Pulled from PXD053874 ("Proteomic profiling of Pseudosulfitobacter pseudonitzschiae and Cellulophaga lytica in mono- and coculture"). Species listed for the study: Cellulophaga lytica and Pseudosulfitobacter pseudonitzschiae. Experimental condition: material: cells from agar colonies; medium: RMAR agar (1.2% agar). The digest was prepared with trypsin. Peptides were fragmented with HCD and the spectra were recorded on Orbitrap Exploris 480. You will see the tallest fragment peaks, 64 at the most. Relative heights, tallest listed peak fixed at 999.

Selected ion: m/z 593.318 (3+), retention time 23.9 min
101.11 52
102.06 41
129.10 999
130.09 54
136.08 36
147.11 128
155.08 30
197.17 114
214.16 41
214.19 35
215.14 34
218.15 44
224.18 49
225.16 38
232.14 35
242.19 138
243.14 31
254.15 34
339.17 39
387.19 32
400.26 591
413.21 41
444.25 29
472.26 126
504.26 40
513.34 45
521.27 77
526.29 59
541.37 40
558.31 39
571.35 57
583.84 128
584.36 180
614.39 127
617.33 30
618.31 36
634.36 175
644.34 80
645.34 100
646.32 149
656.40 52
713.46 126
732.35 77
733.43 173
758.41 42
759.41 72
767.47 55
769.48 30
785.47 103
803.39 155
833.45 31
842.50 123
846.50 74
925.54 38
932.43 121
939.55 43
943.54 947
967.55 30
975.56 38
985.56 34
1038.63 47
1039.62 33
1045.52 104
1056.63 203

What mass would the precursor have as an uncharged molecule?
1776.932 Da, calculated as (m/z − 1.00728) × 3.

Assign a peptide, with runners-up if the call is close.
KYTQLVLEANNVEEK
ID confidence: 99%
Runners-up: none

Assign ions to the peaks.
a1 (101.11), imm E (102.06), y1-H2O (129.10), y1-NH3 (130.09), imm Y (136.08), y1 (147.11), y3-H2O (387.19), y4 (504.26), b4 (521.27), b5-NH3 (617.33), y5 (618.31), b5 (634.36), y6 (732.35), b6 (733.43), y7 (803.39), b7 (846.50), y8 (932.43), b8 (975.56), y9 (1045.52)
Likely co-fragmented peptide: KITEVTIPGVK, charge 2, m/z 592.87; its peaks: b2 (242.19), y4 (400.26), y5 (513.34), b5 (571.35), y6 (614.39), y7 (713.46), b7 (785.47), y8 (842.50), b9 (939.55), y10 (1056.63)